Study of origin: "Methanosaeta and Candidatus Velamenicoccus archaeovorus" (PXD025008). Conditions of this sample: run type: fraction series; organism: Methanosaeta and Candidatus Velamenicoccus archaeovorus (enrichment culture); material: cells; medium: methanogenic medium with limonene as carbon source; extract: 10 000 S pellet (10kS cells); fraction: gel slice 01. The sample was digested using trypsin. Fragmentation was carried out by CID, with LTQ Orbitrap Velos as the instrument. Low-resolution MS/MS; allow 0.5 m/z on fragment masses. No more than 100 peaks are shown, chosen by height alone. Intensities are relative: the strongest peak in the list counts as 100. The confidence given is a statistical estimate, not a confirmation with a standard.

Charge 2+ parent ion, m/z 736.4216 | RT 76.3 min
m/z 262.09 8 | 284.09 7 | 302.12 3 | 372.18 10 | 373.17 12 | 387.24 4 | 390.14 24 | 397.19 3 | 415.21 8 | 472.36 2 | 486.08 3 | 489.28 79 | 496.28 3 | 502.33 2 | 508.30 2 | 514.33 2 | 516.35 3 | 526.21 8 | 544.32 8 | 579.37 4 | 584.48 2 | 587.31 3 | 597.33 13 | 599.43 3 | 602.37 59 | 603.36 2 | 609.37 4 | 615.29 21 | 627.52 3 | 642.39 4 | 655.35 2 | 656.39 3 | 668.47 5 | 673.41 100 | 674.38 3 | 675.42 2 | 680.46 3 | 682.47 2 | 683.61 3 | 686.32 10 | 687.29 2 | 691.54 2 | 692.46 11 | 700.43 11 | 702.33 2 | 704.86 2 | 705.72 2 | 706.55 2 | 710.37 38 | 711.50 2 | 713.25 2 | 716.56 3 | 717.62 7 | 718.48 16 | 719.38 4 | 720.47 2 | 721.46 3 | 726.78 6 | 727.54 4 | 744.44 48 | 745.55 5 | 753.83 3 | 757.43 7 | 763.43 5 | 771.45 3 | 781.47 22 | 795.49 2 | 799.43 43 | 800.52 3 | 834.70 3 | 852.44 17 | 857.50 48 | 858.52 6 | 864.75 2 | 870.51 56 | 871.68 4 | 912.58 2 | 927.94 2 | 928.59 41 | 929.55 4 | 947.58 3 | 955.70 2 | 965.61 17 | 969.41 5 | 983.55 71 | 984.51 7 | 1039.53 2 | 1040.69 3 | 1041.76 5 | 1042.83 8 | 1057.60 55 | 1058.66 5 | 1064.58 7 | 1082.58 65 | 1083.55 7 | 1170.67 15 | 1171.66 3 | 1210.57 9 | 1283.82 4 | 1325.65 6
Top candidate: TSLIEAIAALVQDK
Match confidence: 99%
Elemental formula: C65H114N16O22
Monoisotopic mass: 1470.8294 Da
Matched intensity: 85%
Bonds covered: 13 of 13
Ions assigned:
ion	m/z
y2	262.09
y3	390.14
y4	489.28
y5	602.37
y6	673.41
y7	744.44
y8	857.50
y9	928.59
y10	1057.60
y11	1170.67
y12	1283.82
y13^2	686.32
b3	302.12
b4	415.21
b5	544.32
b6	615.29
b8	799.43
b9	870.51
b10	983.55
b11	1082.58
b12	1210.57
b13	1325.65
y3-H2O	372.18
y3-NH3	373.17
y6-H2O	655.35
y6-NH3	656.39
y10-H2O	1039.53
b3-H2O	284.09
b4-H2O	397.19
b5-H2O	526.21
b6-H2O	597.33
b7-H2O	710.37
b8-H2O	781.47
b9-H2O	852.44
b10-H2O	965.61
b11-H2O	1064.58
a4	387.24
a5	516.35
a6	587.31
a7	700.43
a8	771.45
y5 isotope	603.36
y6 isotope	674.38
b7-H2O isotope	711.50
y7 isotope	745.55
b8 isotope	800.52
y8 isotope	858.52
b9 isotope	871.68
y9 isotope	929.55
b10 isotope	984.51
y10 isotope	1058.66
b11 isotope	1083.55
y11 isotope	1171.66